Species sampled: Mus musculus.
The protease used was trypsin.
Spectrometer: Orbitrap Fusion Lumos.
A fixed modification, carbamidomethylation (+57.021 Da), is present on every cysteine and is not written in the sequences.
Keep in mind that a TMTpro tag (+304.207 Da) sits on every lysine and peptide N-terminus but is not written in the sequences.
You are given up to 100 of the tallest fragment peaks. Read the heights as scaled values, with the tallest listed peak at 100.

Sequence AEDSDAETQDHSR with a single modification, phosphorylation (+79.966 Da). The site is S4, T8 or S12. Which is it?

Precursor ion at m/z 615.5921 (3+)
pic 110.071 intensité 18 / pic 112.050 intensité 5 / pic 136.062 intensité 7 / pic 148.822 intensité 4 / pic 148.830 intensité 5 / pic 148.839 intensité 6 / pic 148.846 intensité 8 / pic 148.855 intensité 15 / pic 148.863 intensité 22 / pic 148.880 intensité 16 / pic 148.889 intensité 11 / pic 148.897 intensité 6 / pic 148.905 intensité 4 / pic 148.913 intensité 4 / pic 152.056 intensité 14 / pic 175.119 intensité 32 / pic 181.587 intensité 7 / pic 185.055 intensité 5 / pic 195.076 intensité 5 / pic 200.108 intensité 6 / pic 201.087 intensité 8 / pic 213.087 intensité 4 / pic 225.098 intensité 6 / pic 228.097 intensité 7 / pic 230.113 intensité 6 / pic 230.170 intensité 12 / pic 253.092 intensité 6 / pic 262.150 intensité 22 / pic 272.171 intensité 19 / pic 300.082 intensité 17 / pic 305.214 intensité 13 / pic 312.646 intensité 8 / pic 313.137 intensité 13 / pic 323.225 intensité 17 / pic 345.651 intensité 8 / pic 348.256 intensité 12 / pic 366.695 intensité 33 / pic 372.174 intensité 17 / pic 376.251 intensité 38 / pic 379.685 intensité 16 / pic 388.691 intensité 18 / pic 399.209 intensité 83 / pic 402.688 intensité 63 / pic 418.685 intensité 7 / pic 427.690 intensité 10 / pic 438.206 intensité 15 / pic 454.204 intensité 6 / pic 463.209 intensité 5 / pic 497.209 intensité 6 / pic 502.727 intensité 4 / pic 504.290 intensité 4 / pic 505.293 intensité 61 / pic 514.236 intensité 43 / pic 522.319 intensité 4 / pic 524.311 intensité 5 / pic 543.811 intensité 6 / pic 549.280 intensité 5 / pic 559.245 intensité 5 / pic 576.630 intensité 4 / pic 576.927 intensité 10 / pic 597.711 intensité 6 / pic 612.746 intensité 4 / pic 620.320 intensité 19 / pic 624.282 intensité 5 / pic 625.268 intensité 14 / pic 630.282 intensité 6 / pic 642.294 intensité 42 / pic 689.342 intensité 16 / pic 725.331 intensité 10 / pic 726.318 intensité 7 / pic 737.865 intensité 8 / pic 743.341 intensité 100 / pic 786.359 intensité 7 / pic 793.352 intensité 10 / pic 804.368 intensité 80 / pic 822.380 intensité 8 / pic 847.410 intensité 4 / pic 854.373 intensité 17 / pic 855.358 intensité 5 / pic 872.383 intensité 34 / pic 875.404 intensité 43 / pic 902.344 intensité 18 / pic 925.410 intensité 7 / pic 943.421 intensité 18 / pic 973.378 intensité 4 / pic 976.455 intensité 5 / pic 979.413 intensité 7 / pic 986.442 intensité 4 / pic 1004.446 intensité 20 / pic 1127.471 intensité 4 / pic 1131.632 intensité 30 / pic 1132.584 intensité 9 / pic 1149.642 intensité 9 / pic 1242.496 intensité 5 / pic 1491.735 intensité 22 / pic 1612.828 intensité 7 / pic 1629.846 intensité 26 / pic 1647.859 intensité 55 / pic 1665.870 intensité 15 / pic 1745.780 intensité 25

S4 is the site: AEDS[+79.9663]DAETQDHSR. It is S4, and not T8, that fits y6 at 743.341, y7 at 872.383 and y8 at 943.421. Ion evidence (y3 at 399.209, y4 at 514.236 and y6 at 743.341) fits S4, not S12.

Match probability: 99%
Assigned peaks: 110.071 [Imm-H], 175.119 [y1], 200.108 [y3++], 201.087 [int AE], 225.098 [int HS], 230.113 [int TQ], 253.092 [int DH], 262.150 [y2], 305.214 [tag ion], 312.646 [y5-H2O++], 313.137 [y5-NH3++], 348.256 [a1], 372.174 [y6++], 376.251 [b1], 399.209 [y3], 427.690 [y7-H2O++], 463.209 [y8-H2O++], 497.209 [y4-NH3], 505.293 [b2], 514.236 [y4], 620.320 [b3], 624.282 [y5-H2O], 625.268 [y5-NH3], 642.294 [y5], 689.342 [b4-H3PO4], 725.331 [y6-H2O], 726.318 [y6-NH3], 743.341 [y6], 804.368 [b5-H3PO4], 854.373 [y7-H2O], 855.358 [y7-NH3], 872.383 [y7], 875.404 [b6-H3PO4], 902.344 [b5], 925.410 [y8-H2O], 943.421 [y8], 973.378 [b6], 1004.446 [b7-H3PO4], 1127.471 [y10-H3PO4], 1242.496 [y11-H3PO4]